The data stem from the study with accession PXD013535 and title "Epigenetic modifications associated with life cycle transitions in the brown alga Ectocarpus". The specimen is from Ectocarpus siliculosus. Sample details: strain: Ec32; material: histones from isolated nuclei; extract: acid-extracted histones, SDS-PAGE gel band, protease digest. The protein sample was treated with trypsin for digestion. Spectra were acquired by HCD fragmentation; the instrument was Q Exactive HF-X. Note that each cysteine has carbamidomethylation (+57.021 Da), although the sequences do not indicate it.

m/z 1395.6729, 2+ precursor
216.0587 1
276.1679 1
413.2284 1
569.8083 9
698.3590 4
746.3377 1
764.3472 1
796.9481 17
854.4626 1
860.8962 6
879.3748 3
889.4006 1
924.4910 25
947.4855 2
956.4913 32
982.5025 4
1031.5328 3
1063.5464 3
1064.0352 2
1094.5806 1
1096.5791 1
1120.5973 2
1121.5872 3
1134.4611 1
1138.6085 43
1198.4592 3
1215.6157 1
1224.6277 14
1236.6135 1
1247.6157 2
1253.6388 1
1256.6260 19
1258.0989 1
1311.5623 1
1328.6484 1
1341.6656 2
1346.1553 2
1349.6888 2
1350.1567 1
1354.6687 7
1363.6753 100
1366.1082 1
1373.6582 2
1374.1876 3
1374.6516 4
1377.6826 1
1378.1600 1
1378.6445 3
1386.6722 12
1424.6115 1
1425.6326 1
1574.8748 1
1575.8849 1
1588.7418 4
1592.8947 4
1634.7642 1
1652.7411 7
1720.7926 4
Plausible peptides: {"YDGTVEVDGM(+15.99)DLILDGQRVPTSHTR": "high"}
Mods: oxidation on M10
Molecular formula: C117H188N34O43S
Calculated monoisotopic mass: 2789.3290 Da
Mass error: +0.8 ppm
Intensity explained: 83%
Bond coverage: 11 of 24
Observed mass: 2789.331 Da
Order taken from the database: Y1-D2, G3-E6, G9-M10, G16-V19, P20-S22, T24-R25
Peaks accounted for: 276.1679 is y2 | 413.2284 is y3 | 698.3590 is y6 | 1138.6085 is y10 | 1253.6388 is y11 | 1592.8947 is y14 | 796.9481 is y14²⁺ | 854.4626 is y15²⁺ | 956.4913 is y17²⁺ | 1063.5464 is y19²⁺ | 1256.6260 is y23²⁺ | 764.3472 is b7 | 879.3748 is b8 | 1198.4592 is b11 | 1652.7411 is b15 | 1258.0989 is b23²⁺ | 1120.5973 is y10-H2O | 1121.5872 is y10-NH3 | 1236.6135 is y11-NH3 | 1349.6888 is y12-NH3 | 1574.8748 is y14-H2O | 924.4910 is y17-CH4SO²⁺ | 947.4855 is y17-H2O²⁺ | 1224.6277 is y23-CH4SO²⁺ | 1247.6157 is y23-H2O²⁺ | 746.3377 is b7-H2O | 1134.4611 is b11-CH4SO | 1588.7418 is b15-CH4SO | 1363.6753 is p-CH4SO²⁺ | 1386.6722 is p-H2O²⁺ | 1575.8849 is y14-H2O+i